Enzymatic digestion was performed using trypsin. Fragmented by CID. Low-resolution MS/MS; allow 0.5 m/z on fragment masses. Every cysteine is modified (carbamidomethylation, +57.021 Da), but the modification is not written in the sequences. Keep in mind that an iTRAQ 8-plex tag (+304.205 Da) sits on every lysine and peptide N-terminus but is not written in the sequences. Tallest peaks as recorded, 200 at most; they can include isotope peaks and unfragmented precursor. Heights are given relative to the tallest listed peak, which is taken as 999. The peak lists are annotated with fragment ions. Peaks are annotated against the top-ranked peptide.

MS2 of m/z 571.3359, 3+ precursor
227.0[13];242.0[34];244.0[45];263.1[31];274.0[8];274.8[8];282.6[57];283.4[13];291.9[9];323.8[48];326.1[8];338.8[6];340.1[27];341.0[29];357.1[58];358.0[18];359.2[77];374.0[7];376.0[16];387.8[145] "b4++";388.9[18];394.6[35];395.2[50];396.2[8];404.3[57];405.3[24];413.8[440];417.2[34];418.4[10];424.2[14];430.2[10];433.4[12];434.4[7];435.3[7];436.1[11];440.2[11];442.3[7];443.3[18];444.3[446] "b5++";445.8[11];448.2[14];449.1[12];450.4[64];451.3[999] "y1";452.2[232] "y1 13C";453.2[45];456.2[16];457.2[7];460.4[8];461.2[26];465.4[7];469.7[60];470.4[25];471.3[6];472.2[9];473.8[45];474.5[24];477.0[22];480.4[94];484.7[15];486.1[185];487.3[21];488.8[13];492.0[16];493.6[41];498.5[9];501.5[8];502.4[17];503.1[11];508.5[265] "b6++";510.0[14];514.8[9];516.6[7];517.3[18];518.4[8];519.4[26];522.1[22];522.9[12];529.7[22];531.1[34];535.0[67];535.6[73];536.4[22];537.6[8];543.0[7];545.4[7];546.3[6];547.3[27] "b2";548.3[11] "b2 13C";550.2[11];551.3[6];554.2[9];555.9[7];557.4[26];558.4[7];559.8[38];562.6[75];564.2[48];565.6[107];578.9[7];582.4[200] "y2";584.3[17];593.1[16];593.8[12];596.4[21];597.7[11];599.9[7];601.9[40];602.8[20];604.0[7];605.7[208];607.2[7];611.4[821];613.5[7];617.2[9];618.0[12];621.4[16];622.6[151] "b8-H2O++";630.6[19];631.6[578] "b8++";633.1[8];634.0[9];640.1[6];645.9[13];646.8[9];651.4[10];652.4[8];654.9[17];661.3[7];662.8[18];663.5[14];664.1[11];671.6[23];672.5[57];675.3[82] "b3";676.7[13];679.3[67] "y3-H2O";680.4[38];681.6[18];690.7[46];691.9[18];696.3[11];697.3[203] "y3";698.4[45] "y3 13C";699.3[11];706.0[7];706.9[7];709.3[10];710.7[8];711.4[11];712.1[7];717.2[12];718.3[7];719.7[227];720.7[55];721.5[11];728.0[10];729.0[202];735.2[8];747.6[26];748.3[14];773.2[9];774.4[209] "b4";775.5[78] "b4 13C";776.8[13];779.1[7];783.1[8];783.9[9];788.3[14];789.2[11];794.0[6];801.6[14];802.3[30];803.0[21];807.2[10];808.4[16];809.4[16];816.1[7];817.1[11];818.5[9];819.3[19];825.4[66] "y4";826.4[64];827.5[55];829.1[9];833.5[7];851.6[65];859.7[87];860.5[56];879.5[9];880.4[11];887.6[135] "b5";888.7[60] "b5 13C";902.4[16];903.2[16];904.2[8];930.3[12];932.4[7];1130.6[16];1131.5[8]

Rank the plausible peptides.
#1 ELQVLQDMK [99%]

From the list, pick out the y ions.
y1, y2, y3 and y4.

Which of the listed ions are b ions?
b2, b3, b4, b5, b6 and b8.

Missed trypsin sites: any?
None present.